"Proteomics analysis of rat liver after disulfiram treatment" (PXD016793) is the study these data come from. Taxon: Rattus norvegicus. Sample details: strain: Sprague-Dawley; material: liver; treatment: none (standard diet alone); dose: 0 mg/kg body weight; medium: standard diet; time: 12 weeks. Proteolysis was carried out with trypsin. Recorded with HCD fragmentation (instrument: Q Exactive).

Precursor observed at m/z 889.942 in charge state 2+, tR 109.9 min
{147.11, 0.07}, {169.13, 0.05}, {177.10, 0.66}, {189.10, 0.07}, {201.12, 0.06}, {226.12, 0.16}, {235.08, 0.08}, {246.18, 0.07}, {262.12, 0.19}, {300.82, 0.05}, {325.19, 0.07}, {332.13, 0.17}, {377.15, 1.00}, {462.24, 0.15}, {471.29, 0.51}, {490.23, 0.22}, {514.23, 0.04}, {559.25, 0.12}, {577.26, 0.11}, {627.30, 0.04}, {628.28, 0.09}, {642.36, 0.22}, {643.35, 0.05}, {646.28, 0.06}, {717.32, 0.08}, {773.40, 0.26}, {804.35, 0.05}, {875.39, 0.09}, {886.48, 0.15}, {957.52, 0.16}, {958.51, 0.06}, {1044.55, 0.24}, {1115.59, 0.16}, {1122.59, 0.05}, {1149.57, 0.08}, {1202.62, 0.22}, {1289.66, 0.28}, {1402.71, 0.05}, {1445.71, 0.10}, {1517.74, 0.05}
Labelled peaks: 147.11 is y1 +K, 246.18 is y2 +V, 471.29 is y4 +PQ, 642.36 is y6 +GN, 773.40 is y7 +M, 886.48 is y8 +I, 957.52 is y9 +A, 1044.55 is y10 +S, 1115.59 is y11 +A, 1202.62 is y12 +S, 1289.66 is y13 +S, 262.12 is b2 +[Carbamidomethyl]-FG, 377.15 is b3 +D, 490.23 is b4 +L, 577.26 is b5 +S, 559.25 is b5-H2O, 646.28 is b6-H2O, 717.32 is b7-H2O, 804.35 is b8-H2O, 875.39 is b9-H2O, 177.10 is a1, 462.24 is a4, 201.12 is LS internal, 226.12 is PQ internal, 325.19 is PQV internal
Sequence: [Carbamidomethyl]-FGDLSSASAIMGNPQVK
Reliability: moderate